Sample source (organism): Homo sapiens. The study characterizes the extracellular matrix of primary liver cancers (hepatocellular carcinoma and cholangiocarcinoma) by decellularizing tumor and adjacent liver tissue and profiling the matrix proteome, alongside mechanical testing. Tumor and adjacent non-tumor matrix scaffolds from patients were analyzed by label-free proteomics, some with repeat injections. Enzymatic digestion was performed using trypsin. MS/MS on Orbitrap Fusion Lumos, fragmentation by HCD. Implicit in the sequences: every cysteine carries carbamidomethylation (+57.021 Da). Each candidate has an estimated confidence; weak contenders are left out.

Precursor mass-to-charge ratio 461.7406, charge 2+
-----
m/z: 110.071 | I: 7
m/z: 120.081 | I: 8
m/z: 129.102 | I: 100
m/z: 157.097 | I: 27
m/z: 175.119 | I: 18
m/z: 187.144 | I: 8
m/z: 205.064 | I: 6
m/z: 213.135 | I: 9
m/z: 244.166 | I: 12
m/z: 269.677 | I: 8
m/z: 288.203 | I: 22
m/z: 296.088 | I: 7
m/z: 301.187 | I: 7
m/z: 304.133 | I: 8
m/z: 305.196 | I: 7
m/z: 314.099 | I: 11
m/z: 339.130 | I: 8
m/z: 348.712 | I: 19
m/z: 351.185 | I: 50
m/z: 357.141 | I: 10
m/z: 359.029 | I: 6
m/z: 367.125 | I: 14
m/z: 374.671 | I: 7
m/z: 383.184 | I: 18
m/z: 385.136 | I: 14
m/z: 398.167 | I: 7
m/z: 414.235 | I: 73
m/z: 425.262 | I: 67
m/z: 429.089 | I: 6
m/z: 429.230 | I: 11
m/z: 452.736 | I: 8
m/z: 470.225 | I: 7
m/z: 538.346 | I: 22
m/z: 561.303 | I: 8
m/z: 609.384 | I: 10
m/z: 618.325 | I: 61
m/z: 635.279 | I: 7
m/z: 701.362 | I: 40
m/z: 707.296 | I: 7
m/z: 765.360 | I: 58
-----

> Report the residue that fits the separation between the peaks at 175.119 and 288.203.
Gap 113.084: leucine or isoleucine (L/I), residue mass 113.084.

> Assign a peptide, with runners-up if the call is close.
1. [-17.0265]-QDSAIHLR (confidence 0.99)

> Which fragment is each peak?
{"110.071": "immonium H", "175.119": "y1+", "269.677": "y4++", "288.203": "y2+", "296.088": "b3-H2O+", "305.196": "y5++", "314.099": "b3+", "348.712": "y6++", "357.141": "a4+", "367.125": "b4-H2O+", "385.136": "b4+", "425.262": "y3+", "452.736": "parent-H2O++", "538.346": "y4+", "609.384": "y5+", "635.279": "b6+"}

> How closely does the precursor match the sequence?
Calculated m/z 461.7407 implies an error of -0.2 ppm.

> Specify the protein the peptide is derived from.
Meteorin-like protein (METRNL, Q641Q3), residues 221 to 228.